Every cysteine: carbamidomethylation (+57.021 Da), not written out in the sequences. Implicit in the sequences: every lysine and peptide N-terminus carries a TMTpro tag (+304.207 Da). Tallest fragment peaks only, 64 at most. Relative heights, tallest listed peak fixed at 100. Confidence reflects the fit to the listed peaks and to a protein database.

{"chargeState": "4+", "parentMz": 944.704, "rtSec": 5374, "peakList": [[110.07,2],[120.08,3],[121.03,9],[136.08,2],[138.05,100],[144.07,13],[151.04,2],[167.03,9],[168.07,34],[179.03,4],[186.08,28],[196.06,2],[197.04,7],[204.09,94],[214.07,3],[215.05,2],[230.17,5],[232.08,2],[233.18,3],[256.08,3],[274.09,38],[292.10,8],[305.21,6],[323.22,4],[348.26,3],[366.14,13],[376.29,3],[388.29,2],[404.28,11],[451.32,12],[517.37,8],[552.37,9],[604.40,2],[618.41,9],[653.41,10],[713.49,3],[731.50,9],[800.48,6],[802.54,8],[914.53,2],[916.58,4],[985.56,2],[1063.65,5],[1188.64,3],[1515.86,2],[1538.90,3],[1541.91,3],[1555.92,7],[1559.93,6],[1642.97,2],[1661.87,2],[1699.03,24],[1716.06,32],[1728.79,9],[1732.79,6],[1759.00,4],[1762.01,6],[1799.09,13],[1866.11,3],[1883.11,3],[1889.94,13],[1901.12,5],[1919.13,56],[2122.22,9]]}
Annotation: F immonium at 120.08; ox HexNAc fragment at 138.05; ox HexNAc fragment at 144.07; ox HexNAc-2H2O at 168.07; ox HexNAc-H2O at 186.08; ox HexNAc at 204.09; ox NeuAc-H2O at 274.09; ox NeuAc at 292.10; whole tag at 305.21; ox HexHexNAc at 366.14; a1+ at 376.29; b1+ at 404.28; y1+ at 451.32; b2+ at 517.37; y2+ at 552.37; b3+ at 618.41; y3+ at 653.41; b4-H2O+ at 713.49; b4+ at 731.50; y4+ at 800.48; b5+ at 802.54; y5+ at 914.53; b6+ at 916.58; y6+ at 985.56; b7+ at 1063.65; Y0+ at 1716.06; Y1+ at 1919.13; Y2+ at 2122.22
Sequence: VLTLANFTTK with an N-glycan of about 2060 Da, composition not settled
Confidence: 90%

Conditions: Material from Rattus norvegicus was analysed. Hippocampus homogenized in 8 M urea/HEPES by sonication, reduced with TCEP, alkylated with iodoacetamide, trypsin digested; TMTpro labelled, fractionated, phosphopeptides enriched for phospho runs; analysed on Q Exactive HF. The sample: material: hippocampus; time: aged (70 weeks old at start); tmt mix: ethanol gavage and water gavage rats; fraction: 5. Proteolysis: trypsin. Mass spectrometer: Q Exactive HF.